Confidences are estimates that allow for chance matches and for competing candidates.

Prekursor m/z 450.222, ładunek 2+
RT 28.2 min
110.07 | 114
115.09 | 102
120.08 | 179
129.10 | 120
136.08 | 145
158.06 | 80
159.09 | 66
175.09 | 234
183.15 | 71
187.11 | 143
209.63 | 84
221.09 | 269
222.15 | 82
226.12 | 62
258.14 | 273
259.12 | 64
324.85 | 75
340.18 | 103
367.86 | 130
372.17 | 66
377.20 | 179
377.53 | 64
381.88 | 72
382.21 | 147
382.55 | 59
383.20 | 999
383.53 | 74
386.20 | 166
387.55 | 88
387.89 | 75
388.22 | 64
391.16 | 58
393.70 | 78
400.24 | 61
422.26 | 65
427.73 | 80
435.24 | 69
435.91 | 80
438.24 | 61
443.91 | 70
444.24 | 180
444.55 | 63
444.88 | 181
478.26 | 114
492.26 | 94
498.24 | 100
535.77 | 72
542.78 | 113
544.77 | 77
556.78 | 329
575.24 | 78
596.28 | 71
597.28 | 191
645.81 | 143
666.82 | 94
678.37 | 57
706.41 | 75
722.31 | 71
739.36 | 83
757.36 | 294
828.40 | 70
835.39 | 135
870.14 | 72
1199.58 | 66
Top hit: AAFSHPQAA
Estimated probability: 0.90
Alternative assignments: -
Formula: C40H58N12O12 | Theoretical neutral mass: 898.4297 Da | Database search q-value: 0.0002 | From protein: Transcription factor Spi-B (SPIB, Q01892) | Protein's organism: Homo sapiens | Order not shown by the fragments: F3-H5, P6-Q7
Marked peaks: imm(H) (110.07) | a2 (115.09) | imm(F) (120.08) | y4 (386.20) | b7-NH3 (722.31) | b7 (739.36) | y7 (757.36) | y8 (828.40)

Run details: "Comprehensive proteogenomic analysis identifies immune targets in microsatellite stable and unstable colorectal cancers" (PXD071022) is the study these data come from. The sample analysed here came from Homo sapiens. Sample details: material: primary tumor tissue (colon); clinical group: colorectal adenocarcinoma; extract: HLA class I peptides (W6/32 immunoprecipitation). The peptides were not produced by a protease digestion step. Tandem mass spectra were obtained on Orbitrap Ascend.